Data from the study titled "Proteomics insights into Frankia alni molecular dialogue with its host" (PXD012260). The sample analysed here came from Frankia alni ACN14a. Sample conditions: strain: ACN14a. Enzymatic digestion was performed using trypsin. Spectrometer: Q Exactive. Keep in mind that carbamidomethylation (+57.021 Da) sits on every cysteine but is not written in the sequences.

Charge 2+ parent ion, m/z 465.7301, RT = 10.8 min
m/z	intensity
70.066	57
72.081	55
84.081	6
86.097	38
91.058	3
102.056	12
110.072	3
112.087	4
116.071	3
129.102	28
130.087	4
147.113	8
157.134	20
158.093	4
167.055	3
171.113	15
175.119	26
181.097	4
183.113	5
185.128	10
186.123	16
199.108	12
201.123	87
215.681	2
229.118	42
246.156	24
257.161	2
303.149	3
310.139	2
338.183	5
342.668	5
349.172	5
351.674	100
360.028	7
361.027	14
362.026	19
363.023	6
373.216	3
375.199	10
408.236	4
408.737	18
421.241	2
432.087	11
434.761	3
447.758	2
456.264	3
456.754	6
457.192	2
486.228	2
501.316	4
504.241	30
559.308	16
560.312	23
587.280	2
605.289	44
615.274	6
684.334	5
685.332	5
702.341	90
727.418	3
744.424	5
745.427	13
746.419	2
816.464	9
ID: VEPTEEAR - firm
Modified residues: none; Chemical formula: C38H63N11O16; Theoretical neutral mass: 929.4454 Da; Precursor mass error: +0.2 ppm; Bond coverage: 6 of 7; From protein: DNA-directed RNA polymerase subunit beta' (rpoC, Q0RRS9); Residues: 1247-1254
Labelled peaks:
351.67	y6^2
702.34	y6
201.12	a2
70.07	imm P
72.08	imm V
605.29	y5
229.12	b2
504.24	y4
175.12	y1
246.16	y2
171.11	PT-CO internal
199.11	PT internal
102.06	imm E
375.20	y3
342.67	y6-H2O^2
684.33	y6-H2O
112.09	imm R-NH3
158.09	y1-NH3
181.10	PT-H2O internal
303.15	y5^2
486.23	y4-H2O
457.19	EPTE internal
587.28	y5-H2O